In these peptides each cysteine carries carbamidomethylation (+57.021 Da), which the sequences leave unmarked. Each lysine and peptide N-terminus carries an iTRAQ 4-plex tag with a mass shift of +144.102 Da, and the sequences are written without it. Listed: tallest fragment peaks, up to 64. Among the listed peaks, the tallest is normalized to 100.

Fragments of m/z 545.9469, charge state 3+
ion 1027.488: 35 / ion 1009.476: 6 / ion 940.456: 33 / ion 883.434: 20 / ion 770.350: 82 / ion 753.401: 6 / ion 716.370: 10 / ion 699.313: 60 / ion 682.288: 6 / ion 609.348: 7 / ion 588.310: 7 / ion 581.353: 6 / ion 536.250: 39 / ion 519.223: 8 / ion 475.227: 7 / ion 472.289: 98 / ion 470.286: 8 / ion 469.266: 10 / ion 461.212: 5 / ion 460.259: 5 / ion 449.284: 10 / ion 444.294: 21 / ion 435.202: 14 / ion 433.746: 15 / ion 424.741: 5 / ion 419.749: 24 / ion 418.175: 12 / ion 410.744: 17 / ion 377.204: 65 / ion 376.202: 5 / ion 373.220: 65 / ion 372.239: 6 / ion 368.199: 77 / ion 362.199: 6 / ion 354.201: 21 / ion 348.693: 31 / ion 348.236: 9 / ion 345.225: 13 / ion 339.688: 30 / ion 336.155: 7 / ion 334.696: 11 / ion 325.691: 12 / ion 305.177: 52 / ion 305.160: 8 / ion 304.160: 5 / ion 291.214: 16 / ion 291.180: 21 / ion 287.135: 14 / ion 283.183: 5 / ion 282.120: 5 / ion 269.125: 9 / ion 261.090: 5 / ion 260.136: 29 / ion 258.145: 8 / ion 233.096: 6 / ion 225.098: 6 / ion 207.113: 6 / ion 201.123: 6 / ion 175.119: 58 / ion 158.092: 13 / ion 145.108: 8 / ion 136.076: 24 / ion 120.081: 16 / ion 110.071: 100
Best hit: DIVHSGLAYTMER, 0.99
Precursor mass error: -1.2 ppm
Intensity explained: 82%
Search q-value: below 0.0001
Protein: Glutamate dehydrogenase 1, mitochondrial (Glud1, P26443)
Protein positions: 504-516
Protein's organism: Mus musculus
Residues whose order the peaks leave open: none
Fragment ions:
immonium H 110.071
immonium Y 136.076
cleaved tag 145.108
y1-17 158.092
y1 175.119
int. HS 225.098
int. TM 233.096
int. SGL 258.145
b1 260.136
int. ME 261.090
int. HSG 282.120
y2-17 287.135
y2 304.160
b4^2+ 305.177
int. AYT 336.155
b5-18^2+ 339.688
a2 345.225
b5^2+ 348.693
b6-18^2+ 368.199
b2 373.220
b6^2+ 377.204
y3-17 418.175
b7-18^2+ 424.741
b7^2+ 433.746
y3 435.202
a3 444.294
b8-18^2+ 460.259
b8^2+ 469.266
b3 472.289
y4-17 519.223
y4 536.250
a4 581.353
b4 609.348
y5-17 682.288
y5 699.313
b6 753.401
y6 770.350
y7 883.434
y8 940.456
y9-18 1009.476
y9 1027.488

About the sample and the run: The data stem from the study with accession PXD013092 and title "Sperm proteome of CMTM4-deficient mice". Source organism: Mus musculus. Sample conditions: material: sperm; itraq mix: Cmtm4 knockout and wild type. Enzyme used for proteolysis: trypsin. Analysis was carried out on Q Exactive.